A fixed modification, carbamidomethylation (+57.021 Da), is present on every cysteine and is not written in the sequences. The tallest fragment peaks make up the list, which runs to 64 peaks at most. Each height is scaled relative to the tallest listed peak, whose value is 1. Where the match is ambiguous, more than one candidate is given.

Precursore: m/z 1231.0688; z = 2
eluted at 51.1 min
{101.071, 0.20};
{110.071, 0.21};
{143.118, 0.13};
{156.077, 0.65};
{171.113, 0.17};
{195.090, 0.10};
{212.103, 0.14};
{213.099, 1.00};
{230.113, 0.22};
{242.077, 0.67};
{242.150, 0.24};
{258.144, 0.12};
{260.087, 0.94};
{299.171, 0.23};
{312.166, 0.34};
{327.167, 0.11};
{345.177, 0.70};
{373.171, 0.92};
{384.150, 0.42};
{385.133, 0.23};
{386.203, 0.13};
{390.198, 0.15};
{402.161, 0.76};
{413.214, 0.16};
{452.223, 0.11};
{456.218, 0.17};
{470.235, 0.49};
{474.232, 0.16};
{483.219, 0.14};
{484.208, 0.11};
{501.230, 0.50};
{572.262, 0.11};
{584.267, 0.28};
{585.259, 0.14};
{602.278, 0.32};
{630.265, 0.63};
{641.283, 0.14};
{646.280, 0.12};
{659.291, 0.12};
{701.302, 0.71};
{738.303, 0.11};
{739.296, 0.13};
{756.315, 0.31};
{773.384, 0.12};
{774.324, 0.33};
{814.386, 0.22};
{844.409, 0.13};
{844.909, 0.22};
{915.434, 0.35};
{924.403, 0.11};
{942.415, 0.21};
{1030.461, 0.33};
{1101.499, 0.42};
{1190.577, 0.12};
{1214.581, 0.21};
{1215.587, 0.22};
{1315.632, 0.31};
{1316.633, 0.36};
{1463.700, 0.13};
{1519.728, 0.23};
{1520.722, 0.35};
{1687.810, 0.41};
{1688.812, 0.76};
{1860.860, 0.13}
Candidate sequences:
1. DSGLQTGDPAGFTLADTLACGTVGH | 0.99
Intensity explained: 87%
Backbone bonds with an ion: 19 of 24
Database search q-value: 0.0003
Precursor neutral mass: 2460.123 Da
Cleavage: one end was not made by the enzyme
Stretches of unproven order: D1-G3, G7-D8, P9-A10, G11-F12
Assignments: 101.071 (immonium Q), 110.071 (immonium H), 143.118 (internal GL-CO), 156.077 (y(1)+), 171.113 (internal GL), 212.103 (internal QT-H2O), 213.099 (y(2)+), 230.113 (internal QT), 242.077 (b(3)-H2O+), 242.150 (internal LQ), 258.144 (internal SGL), 260.087 (b(3)+), 299.171 (internal GLQ), 312.166 (y(3)+), 345.177 (a(4)+), 373.171 (b(4)+), 386.203 (internal SGLQ), 402.161 (internal QTGD), 413.214 (y(4)+), 452.223 (y(5)-H2O+), 470.235 (y(5)+), 474.232 (internal PAGFT), 483.219 (b(5)-H2O+), 484.208 (b(5)-NH3+), 501.230 (b(5)+), 584.267 (b(6)-H2O+), 602.278 (b(6)+), 630.265 (y(6)+), 641.283 (b(7)-H2O+), 701.302 (y(7)+), 756.315 (b(8)-H2O+), 774.324 (b(8)+), 814.386 (y(8)+), 844.409 (y(17)++), 844.909 (y(17)++ 13C), 915.434 (y(9)+), 924.403 (b(10)-H2O+), 942.415 (b(10)+), 1030.461 (y(10)+), 1101.499 (y(11)+), 1214.581 (y(12)+), 1215.587 (y(12)+ 13C), 1315.632 (y(13)+), 1316.633 (y(13)+ 13C), 1519.728 (y(15)+), 1520.722 (y(15)+ 13C), 1687.810 (y(17)+), 1688.812 (y(17)+ 13C)

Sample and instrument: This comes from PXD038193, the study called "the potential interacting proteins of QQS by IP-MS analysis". organism=Arabidopsis thaliana. Sample details: material: anthers; time: flower stage 12-15; genotype: wild type; extract: anti-FLAG immunoprecipitation. The proteins were cleaved with trypsin. Acquisition: HCD on LTQ.